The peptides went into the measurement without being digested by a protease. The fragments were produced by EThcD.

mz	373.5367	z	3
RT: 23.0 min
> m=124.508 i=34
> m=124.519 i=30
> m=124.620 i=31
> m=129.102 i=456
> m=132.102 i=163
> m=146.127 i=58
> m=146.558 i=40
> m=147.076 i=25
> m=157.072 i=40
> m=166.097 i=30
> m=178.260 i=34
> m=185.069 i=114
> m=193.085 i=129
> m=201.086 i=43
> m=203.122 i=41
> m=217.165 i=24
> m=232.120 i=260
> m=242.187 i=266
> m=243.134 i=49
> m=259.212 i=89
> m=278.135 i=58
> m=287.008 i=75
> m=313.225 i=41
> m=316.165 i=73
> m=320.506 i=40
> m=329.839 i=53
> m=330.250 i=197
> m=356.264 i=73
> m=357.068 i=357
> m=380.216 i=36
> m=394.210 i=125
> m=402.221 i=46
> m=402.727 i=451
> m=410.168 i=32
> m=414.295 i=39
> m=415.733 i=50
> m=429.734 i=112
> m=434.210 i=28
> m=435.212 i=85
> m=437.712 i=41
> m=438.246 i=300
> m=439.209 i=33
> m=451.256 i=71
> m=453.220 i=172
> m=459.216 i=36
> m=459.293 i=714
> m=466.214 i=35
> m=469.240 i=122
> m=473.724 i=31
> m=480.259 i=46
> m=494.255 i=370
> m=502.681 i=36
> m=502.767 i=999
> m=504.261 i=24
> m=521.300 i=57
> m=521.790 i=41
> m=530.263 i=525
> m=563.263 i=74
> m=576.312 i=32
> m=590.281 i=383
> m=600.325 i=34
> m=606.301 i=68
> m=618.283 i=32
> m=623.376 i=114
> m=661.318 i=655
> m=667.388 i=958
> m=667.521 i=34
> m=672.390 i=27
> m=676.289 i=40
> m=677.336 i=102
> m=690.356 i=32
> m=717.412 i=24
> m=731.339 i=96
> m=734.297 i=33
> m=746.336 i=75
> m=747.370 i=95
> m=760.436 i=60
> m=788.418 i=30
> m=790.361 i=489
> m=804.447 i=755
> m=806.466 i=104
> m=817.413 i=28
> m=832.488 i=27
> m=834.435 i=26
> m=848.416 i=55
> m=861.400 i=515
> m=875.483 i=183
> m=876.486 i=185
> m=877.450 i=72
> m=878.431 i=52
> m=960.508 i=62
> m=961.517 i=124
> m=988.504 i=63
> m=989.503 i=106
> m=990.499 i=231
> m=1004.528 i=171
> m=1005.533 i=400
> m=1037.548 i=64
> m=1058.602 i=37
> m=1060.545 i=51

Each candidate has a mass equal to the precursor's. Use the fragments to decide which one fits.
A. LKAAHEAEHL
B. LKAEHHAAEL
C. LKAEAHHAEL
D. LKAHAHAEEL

C
b, y, c and z ions matched to peaks: 15 for A, 22 for B, 26 for C and 15 for D.

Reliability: almost certain, 99%
Interpreted peaks:
502.767 c9^2+
667.388 c6
804.447 c7
459.293 c4
661.318 z6
861.400 z8
790.361 z7
402.727 c7^2+
590.281 z5
494.255 b9^2+
438.246 c8^2+
242.187 b2
990.499 z9+H
330.250 c3
876.486 c8 M+1
875.483 c8
453.220 z4
1004.528 c9
132.102 y1
394.210 b7^2+
469.240 y4
429.734 b8^2+
677.336 y6
259.212 c2
316.165 z3
606.301 y5
243.134 y2-H2O
201.086 internal-AE
313.225 b3
439.209 y8^2+